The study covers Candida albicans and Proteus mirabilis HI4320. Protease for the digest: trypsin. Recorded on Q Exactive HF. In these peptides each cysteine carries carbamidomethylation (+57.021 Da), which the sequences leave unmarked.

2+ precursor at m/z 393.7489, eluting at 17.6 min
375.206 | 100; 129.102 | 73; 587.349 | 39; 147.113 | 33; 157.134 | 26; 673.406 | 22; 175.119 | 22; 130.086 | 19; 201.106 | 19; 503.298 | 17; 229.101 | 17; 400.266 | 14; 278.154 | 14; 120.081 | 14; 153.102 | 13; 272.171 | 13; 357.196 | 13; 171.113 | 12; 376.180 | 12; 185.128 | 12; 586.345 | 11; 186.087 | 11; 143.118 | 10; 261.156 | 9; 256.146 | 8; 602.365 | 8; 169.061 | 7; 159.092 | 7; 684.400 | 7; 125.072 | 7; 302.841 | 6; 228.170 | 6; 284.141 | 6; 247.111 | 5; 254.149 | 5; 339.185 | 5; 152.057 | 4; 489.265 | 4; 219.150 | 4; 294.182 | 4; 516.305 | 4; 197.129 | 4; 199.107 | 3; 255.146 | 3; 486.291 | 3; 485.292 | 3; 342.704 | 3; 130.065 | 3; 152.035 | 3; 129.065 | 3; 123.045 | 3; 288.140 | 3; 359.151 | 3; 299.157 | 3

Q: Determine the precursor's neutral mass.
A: Result 785.483 Da; calc: (m/z − 1.00728) × 2.

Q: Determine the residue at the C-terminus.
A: K = lysine.

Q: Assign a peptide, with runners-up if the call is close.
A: {"IAVKPMK": "99%"}

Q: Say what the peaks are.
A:
- y1-H2O, 129.10
- y1-NH3, 130.09
- y1, 147.11
- a2, 157.13
- b2, 185.13
- y2, 278.15
- y3-H2O, 357.20
- y3, 375.21
- y4-H2O, 485.29
- y4, 503.30
- y5, 602.37
- y6, 673.41

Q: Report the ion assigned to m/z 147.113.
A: The identity of the m/z 147.113 peak is y1: the last residue (K), charge 1+.

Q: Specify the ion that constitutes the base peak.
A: m/z 375.206 = y3; the last 3 residues (PMK), charge 1+.

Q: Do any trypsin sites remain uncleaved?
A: Zero.